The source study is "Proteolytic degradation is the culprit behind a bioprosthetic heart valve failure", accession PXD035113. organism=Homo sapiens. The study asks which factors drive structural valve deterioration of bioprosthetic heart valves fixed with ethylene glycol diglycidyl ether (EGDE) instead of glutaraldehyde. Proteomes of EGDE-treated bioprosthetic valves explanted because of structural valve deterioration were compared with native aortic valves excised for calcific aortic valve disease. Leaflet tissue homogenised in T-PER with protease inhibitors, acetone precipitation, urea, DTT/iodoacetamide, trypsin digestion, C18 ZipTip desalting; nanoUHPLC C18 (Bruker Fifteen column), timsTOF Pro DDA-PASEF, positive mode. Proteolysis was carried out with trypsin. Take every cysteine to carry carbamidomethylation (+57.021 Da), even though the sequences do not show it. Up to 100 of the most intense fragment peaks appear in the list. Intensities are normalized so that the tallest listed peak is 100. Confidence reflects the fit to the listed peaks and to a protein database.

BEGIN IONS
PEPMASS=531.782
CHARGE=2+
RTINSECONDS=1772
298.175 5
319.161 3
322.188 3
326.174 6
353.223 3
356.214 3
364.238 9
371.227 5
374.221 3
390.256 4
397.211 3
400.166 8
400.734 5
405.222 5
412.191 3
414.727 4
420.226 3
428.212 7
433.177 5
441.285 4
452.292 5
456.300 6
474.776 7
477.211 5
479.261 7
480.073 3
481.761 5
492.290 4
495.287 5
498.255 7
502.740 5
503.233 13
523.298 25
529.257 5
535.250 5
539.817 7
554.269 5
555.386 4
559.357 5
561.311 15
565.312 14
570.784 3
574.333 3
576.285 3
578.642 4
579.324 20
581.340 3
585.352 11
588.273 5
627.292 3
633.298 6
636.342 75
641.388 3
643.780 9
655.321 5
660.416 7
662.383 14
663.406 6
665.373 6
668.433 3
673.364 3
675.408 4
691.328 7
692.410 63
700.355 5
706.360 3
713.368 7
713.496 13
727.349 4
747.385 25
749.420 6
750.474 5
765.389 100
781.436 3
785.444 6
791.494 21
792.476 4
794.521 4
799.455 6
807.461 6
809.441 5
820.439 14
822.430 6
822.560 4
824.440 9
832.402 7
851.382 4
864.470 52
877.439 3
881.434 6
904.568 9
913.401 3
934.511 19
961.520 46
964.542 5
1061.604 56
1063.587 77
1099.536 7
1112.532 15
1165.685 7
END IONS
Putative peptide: TPVEAQYVR (confidence 98%)
Modified residues: none
Elemental formula: C47H75N13O15
Explained intensity: 31%
Bond coverage: 5 of 8
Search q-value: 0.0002
Protein match: Lactadherin (MFGE8, Q08431)
Protein positions: 198-206
Taxon: Homo sapiens
Neutral mass: 1061.549 Da
Cleavage: one end was not made by the enzyme
Order not shown by the fragments: Q6-R9
Peaks accounted for:
298.175 → b(3)
397.211 → internal PVEA
420.226 → y(3)-NH3
428.212 → internal VEAQ
498.255 → b(5)
565.312 → y(4)
636.342 → y(5)
747.385 → y(6)-H2O
765.389 → y(6)
864.470 → y(7)
961.520 → y(8)